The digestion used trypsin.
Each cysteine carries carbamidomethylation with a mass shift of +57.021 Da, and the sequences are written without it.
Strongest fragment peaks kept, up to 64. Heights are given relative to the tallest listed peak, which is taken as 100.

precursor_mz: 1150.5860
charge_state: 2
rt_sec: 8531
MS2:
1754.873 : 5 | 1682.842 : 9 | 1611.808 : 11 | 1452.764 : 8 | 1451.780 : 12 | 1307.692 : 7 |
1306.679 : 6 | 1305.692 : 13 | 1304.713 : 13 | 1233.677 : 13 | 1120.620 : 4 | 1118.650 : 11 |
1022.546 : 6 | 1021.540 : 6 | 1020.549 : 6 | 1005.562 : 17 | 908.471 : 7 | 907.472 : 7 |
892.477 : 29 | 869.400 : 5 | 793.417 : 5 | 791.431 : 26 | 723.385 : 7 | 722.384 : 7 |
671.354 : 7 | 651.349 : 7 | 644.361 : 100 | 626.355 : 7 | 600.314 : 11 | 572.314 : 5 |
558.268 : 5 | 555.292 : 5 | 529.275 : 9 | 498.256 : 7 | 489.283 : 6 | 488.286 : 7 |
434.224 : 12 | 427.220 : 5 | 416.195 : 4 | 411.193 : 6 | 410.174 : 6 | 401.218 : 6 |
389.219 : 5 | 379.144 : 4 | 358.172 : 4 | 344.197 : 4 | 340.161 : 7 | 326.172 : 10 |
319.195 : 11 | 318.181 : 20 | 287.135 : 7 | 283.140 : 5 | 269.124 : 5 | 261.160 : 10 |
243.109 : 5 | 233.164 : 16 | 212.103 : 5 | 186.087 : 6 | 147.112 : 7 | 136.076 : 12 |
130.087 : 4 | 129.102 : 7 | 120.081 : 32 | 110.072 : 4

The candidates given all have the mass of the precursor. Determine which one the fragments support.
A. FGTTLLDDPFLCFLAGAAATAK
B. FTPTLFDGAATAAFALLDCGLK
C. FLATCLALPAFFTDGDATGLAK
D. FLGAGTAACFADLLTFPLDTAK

Candidate D. Matched b and y ions: 2 for A, 1 for B, 2 for C and 16 for D.

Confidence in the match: secure, 99%
Matched peaks:
| m/z | ion |
|---|---|
| 120.081 | Imm-F |
| 129.102 | y(1)-H2O |
| 130.087 | y(1)-NH3 |
| 147.112 | y(1) |
| 186.087 | internal-GAG |
| 233.164 | a(2) |
| 261.160 | b(2) |
| 287.135 | internal-GAGT |
| 318.181 | b(3) |
| 319.195 | y(3) |
| 326.172 | internal-PLD |
| 379.144 | internal-ACF |
| 389.219 | b(4) |
| 427.220 | internal-PLDT |
| 434.224 | y(4) |
| 498.256 | internal-PLDTA |
| 529.275 | b(6)-H2O |
| 600.314 | b(7)-H2O |
| 626.355 | y(6)-H2O |
| 644.361 | y(6) |
| 671.354 | b(8)-H2O |
| 791.431 | y(7) |
| 892.477 | y(8) |
| 1005.562 | y(9) |
| 1118.650 | y(10) |
| 1233.677 | y(11) |
| 1304.713 | y(12) |
| 1451.780 | y(13) |
| 1611.808 | y(14) |
| 1682.842 | y(15) |